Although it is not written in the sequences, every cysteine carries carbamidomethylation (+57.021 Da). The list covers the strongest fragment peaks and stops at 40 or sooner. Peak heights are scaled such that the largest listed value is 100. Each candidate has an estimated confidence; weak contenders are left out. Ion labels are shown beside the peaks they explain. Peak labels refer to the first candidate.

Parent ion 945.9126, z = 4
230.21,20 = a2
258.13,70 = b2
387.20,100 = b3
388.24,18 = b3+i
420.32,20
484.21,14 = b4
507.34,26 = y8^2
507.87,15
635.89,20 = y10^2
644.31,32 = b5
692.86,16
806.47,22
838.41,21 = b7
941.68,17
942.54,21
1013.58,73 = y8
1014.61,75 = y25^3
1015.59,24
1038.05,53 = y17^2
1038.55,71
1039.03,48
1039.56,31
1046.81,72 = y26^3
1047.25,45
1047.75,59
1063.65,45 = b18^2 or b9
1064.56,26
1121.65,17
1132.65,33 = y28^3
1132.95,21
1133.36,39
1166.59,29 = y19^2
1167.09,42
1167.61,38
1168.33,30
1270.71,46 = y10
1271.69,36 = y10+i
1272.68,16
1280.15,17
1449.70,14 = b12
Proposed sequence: CPEPCPPPKCPEPCPPPKCPQPCPPQQCQQK (very likely)
Mass error: -1.4 ppm
Bond coverage: 10 of 30
Residues the ladder does not order: C1-P2, P8-E12, P13-C14, P15-Q21, P22-C23, P24-K31

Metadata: The sample comes from Homo sapiens. Recorded for this sample: material: cervical cytology cells (ThinPrep liquid-based sample); method: Orbitrap Fusion, DDA. Cleaved with trypsin. MS2 resolution: low (0.5 m/z tolerance).